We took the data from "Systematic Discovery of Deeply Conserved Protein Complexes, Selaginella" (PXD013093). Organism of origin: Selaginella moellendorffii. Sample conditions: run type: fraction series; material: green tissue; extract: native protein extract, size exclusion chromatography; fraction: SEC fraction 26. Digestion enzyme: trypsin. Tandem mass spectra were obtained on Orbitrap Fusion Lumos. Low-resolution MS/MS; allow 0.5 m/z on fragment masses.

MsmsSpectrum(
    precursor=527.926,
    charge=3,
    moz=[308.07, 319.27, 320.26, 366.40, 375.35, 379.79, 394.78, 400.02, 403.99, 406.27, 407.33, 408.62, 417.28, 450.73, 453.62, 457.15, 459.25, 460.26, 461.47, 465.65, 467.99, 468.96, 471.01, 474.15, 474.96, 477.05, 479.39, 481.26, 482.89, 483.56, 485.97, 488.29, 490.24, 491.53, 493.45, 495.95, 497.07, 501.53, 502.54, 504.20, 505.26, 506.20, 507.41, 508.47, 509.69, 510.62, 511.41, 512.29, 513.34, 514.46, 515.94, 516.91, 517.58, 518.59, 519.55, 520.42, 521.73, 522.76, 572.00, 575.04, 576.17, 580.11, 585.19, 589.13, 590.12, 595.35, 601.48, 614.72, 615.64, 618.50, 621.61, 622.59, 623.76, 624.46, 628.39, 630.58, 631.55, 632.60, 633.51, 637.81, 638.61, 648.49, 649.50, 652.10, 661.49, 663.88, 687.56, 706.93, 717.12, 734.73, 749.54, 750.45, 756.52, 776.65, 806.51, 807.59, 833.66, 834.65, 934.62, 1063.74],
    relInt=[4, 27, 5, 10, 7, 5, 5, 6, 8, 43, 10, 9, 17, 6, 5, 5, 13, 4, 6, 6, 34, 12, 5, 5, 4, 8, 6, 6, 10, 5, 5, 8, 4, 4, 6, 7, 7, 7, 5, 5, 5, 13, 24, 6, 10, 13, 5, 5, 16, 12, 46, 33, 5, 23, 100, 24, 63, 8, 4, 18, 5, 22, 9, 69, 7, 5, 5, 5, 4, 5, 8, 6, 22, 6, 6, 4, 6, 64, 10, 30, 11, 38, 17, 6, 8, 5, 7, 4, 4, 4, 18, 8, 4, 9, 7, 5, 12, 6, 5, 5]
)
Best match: AHVPDTQGQEISGSR
Certainty: 0.99
Other contenders: none close
Intensity explained: 45%; Bond coverage: 8 of 14; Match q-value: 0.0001; Source protein: DUF3598 domain-containing protein (SELMODRAFT_410951, D8RHI8); Residues: 2-16; Observed mass: 1580.756 Da; Residues whose order the peaks leave open: A1-H2, P4-Q7, G13-R15
Peak identities: 319.27 (y3), 366.40 (b7-18^2), 375.35 (b7^2), 403.99 (b8^2), 406.27 (y4), 407.33 (y4 iso1), 417.28 (y8^2), 467.99 (b9^2), 519.55 (y5), 580.11 (b11-18^2), 589.13 (b11^2), 632.60 (b12^2), 637.81 (y12^2), 648.49 (y6), 649.50 (y6 iso1), 687.56 (y13^2), 749.54 (b7), 750.45 (b7 iso1), 776.65 (y7), 806.51 (b8), 807.59 (b8 iso1), 833.66 (y8), 834.65 (y8 iso1), 934.62 (b9)